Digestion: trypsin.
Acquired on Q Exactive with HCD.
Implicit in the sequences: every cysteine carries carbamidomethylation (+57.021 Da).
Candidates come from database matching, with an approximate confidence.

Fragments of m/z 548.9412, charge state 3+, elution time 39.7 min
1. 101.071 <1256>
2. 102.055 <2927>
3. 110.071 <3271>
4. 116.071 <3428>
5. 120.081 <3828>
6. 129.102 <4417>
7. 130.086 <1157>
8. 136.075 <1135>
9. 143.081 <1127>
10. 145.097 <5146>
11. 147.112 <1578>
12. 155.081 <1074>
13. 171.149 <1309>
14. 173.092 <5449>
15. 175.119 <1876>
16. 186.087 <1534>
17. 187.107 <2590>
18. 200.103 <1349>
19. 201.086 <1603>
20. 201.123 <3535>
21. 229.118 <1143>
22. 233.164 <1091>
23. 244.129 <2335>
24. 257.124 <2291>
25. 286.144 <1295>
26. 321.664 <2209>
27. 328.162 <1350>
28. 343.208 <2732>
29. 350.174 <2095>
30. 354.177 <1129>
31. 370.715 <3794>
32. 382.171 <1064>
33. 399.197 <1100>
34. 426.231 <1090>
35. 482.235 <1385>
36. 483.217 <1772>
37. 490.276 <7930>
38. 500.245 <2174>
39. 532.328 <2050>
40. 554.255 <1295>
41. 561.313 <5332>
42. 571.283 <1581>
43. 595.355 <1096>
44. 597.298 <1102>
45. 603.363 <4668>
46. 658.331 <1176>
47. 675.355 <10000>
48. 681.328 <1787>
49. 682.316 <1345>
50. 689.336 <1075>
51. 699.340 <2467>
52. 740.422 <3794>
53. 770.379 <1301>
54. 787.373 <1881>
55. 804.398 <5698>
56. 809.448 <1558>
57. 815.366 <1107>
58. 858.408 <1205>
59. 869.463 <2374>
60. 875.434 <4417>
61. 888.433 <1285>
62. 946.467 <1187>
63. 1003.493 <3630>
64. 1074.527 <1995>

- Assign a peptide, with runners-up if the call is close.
  - TAAANAAAGAAENAFRAP	confident, 99%

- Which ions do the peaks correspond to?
  102.055,E immonium
116.071,y1+
120.081,F immonium
143.081,AA internal
145.097,a2+
155.081,b2-H2O+
173.092,b2+
186.087,AN internal
187.107,y2+
200.103,AAG internal
201.086,AE internal
244.129,b3+
257.124,AAN internal
328.162,AAAN internal
343.208,y3+
482.235,b6-H2O+
483.217,b6-NH3+
490.276,y4+
500.245,b6+
554.255,b7-NH3+
561.313,y5+
571.283,b7+
658.331,y6-NH3+
675.355,y6+
681.328,b9-H2O+
682.316,b9-NH3+
699.340,b9+
770.379,b10+
787.373,y7-NH3+
804.398,y7+
858.408,y8-NH3+
875.434,y8+
946.467,y9+
1003.493,y10+
1074.527,y11+